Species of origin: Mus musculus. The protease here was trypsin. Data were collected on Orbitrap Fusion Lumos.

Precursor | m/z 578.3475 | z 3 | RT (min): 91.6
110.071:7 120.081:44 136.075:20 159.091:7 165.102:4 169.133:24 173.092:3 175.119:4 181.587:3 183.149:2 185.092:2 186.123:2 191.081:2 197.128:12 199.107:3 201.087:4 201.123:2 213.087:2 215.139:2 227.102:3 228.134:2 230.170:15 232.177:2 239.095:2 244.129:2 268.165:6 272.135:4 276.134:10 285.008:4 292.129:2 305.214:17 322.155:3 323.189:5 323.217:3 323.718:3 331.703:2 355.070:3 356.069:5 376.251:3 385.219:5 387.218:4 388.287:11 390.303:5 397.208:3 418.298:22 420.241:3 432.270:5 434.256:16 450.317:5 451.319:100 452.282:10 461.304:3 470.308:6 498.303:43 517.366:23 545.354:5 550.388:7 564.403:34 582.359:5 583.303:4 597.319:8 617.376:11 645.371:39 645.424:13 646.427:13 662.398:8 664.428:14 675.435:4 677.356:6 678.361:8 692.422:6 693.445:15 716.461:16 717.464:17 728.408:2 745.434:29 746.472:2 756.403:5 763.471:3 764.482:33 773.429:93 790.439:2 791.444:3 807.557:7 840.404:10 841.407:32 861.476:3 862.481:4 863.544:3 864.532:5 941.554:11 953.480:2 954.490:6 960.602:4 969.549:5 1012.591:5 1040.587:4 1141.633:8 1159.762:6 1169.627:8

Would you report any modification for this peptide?
Yes (a TMTpro tag on K12).

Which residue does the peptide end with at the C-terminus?
Lysine [K].

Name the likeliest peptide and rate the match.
{"RDLLFQPVAELK[TMTpro]": "confident"}

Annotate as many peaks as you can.
y1 = 451.319, b6 = 773.429, immonium F = 120.081, b4 = 498.303, b5 = 645.371, y2 = 564.403, y4 = 764.482, a6 = 745.434, PV-CO internal = 169.133, tag ion = 305.214, y3 = 693.445, PV internal = 197.128, a8 = 941.554, a5 = 617.376, FQ internal = 276.134, a10 = 1141.633, b10 = 1169.627, PVA internal = 268.165, a4 = 470.308, b8 = 969.549, b6-NH3 = 756.403, b5^2 = 323.189, a9 = 1012.591, b3 = 385.219, y3-H2O = 675.435, b9 = 1040.587, y6 = 960.602, AE internal = 201.087, b2 = 272.135, b6^2 = 387.218, PVAE internal = 397.208, y5 = 863.544, AE-CO internal = 173.092, y4-H2O = 746.472